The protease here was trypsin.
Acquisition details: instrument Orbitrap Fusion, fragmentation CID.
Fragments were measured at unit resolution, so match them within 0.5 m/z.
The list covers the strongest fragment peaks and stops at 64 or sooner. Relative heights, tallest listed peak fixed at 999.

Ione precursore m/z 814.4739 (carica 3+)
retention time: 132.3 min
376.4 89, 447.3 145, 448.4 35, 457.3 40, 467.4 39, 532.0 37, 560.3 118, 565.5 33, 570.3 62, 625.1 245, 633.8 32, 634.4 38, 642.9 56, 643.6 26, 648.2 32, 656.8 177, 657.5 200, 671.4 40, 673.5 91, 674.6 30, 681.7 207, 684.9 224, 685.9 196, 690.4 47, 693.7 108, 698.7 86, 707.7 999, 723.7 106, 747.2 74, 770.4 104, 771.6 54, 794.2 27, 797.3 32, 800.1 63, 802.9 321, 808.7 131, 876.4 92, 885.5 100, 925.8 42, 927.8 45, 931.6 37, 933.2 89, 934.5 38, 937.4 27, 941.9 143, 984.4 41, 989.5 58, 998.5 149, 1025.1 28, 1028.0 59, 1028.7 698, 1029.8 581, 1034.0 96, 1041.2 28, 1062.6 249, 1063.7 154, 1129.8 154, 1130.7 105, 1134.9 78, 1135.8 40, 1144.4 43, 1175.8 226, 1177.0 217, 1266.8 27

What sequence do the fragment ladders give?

The neutral mass of the precursor (m/z 814.4739, 3+) is 2440.400 Da.

y series from the C-terminal end, starting value H2O + H+ (19.018):
y1 376.4: +357.4 = K(+229.16)
y2 447.3: +70.9 = A
y3 560.3: +113.0 = L/I
y4 673.5: +113.2 = L/I
y5 802.9: +129.4 = E
y6 931.6: +128.7 = E
y7 1028.7: +97.1 = P
y8 1129.8: +101.1 = T
y9 1266.8: +137.0 = H
The whole peptide (MH+) lies 1174.6 above the last y ion, matching residues not identified by this step

b series read N-terminus first; origin at a proton (1.007):
b2 457.3: +456.3 = a gap consistent with A + R, or L/I + N, or Q + V, after taking off the terminal +229.16
b3 570.3: +113.0 = L/I
b4 671.4: +101.1 = T
b5 770.4: +99.0 = V
b7 1062.6: +292.2 = a gap consistent with E + Y
b8 1175.8: +113.2 = L/I

Reading, N- to C-terminus: [456.3 Da]LTV[292.2 Da]LHTPEELLAK[+229.1629] (unresolved stretches are given as masses). Leu and Ile weigh the same, so both are written L.

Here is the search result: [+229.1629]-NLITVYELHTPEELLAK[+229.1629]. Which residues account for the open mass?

The gap of 456.3 is [+229.1629]-NL, calculated 456.290.
The gap of 292.2 is YE, calculated 292.106.
The peptide's calculated mass is 2440.398 Da.

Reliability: confident, 99%
Peak identities: 376.4 y(1); 447.3 y(2); 448.4 y(2) iso1; 457.3 b(2); 560.3 y(3); 565.5 y(8)++; 570.3 b(3); 625.1 y(9)-H2O++ or y(14)+++; 671.4 b(4); 673.5 y(4); 674.6 y(4) iso1; 681.7 y(10)-H2O++; 690.4 y(10)++; 698.7 b(10)-H2O++; 707.7 b(10)++; 770.4 b(5); 771.6 b(5) iso1; 802.9 y(5); 808.7 precursor-H2O+++; 931.6 y(6); 941.9 b(14)++; 998.5 b(15)++; 1028.7 y(7); 1029.8 y(7) iso1; 1034.0 b(16)++; 1062.6 b(7); 1063.7 b(7) iso1; 1129.8 y(8); 1130.7 y(8) iso1; 1175.8 b(8); 1266.8 y(9)